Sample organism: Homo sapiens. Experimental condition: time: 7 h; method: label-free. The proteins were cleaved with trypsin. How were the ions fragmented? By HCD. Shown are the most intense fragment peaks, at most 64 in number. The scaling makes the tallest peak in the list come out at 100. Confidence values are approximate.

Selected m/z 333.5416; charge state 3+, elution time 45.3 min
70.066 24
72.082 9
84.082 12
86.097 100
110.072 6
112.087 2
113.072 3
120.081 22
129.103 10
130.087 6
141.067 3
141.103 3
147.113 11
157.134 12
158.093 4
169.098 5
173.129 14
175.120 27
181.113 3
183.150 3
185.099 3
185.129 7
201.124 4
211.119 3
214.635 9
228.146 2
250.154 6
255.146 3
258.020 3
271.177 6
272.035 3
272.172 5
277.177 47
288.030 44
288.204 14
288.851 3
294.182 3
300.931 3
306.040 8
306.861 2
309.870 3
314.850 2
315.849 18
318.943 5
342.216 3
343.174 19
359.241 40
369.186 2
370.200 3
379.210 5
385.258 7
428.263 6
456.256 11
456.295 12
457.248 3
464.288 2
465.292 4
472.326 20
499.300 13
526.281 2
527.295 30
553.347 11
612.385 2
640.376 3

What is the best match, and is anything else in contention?
  ARDLALAIR	0.99

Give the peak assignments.
  175.12 y1
  288.20 y2
  359.24 y3
  472.33 y4
  464.29 y8++
  228.15 b2
  343.17 b3
  456.26 b4
  527.30 b5
  640.38 b6
  158.09 y1-NH3
  271.18 y2-NH3
  342.22 y3-NH3
  211.12 b2-NH3
  255.15 b5-H2O++
  428.26 a4
  499.30 a5
  612.39 a6
  157.13 int LA-CO
  185.13 int LA
  86.10 imm L/I
  112.09 imm R-NH3